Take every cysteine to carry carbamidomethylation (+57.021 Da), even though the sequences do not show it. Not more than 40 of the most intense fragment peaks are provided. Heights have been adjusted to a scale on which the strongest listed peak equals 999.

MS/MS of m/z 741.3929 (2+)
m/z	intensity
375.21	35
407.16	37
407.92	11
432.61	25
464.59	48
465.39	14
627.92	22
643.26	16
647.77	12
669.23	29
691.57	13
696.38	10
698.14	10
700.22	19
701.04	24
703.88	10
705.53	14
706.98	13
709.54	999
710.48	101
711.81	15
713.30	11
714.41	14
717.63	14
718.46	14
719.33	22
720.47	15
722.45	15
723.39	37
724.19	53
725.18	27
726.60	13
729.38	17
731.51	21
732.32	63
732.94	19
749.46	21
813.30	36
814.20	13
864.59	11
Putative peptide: ILIVDDFSTM(+15.99)RR [very likely]
Modifications: oxidation on M10
Chemical formula: C64H108N18O20S
Explained intensity: 9%
Bonds covered: 1 of 11
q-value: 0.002
Protein: Chemotaxis protein CheY-3 (VC_2065, Q9KQD5)
Residues: 11-22
Measured neutral mass: 1480.771 Da
Order not fixed by the main ion series: I1-D6, F7-R12
What each peak is: 813.30 -> y6, 407.16 -> y6^2+, 669.23 -> b6, 732.32 -> precursor-H2O^2+, 814.20 -> y6 iso1

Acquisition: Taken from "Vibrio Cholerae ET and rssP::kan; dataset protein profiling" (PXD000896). The sample comes from Vibrio cholerae. Experimental condition: strain: N16961 (El Tor O1); material: culture supernatant; genotype: wild type; medium: LB broth; fraction: gel segment 10. Proteolytic enzyme: trypsin. For these measurements the instrument was LTQ Orbitrap Velos. Low-resolution MS/MS; allow 0.5 m/z on fragment masses.